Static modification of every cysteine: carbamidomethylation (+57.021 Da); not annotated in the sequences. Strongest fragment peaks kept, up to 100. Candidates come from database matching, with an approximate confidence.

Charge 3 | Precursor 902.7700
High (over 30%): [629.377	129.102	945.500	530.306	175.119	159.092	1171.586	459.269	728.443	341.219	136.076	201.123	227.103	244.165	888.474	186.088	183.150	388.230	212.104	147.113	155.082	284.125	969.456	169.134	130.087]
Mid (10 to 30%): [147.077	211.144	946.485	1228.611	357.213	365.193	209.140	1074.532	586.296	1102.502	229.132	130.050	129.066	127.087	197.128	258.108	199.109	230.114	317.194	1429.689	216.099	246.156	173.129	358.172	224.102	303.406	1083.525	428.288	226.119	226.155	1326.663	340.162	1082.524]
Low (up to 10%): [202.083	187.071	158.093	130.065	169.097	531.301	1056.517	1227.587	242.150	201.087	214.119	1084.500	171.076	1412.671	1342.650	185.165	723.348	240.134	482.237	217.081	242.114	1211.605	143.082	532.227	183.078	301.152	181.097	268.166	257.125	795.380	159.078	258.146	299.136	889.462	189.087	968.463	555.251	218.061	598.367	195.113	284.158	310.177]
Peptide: GAGATSSTDSLDTLSNGPEGCVVAAAAAR
Conf.: 0.99
Close rivals: nothing close
Formula: C108H180N34O45S | Mass error: +11.8 ppm | Protein: IF rod domain-containing protein (NEFH, A0ABI7ZCU4) | Position in protein: 64-92 | Organism: Felis catus | Neutral mass: 2705.288 Da
Explained peaks: b(2) = 129.066, a(3) = 158.093, y(1) = 175.119, b(3) = 186.088, int(GAT-H2O) = 212.104, int(AAA) = 214.119, y(2)-NH3 = 229.132, int(GAT) = 230.114, int(VAA) = 242.150, y(2) = 246.156, b(4) = 257.125, int(GPE) = 284.125, int(AGAT) = 301.152, y(3) = 317.194, b(5)-H2O = 340.162, int(VVAA) = 341.219, b(5) = 358.172, y(4) = 388.230, y(5) = 459.269, y(6) = 530.306, y(12)²⁺ = 586.296, y(7) = 629.377, y(8) = 728.443, y(9) = 888.474, y(10) = 945.500, y(11) = 1074.532, y(12) = 1171.586, y(13) = 1228.611, y(14) = 1342.650, y(15)-NH3 = 1412.671, y(15) = 1429.689

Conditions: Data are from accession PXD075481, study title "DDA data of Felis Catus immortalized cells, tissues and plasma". Material from Felis catus was analysed. Resource study building a PeptideAtlas of the domestic cat proteome from immortalized feline cell lines, several tissues and serum using DDA proteomics. Tissues come from a single healthy cat, acquired as technical replicate runs; the aim is identification coverage, not comparison between groups. Proteins were subjected to digestion with trypsin. The fragmentation method was HCD, and the measurements were made on Q Exactive HF.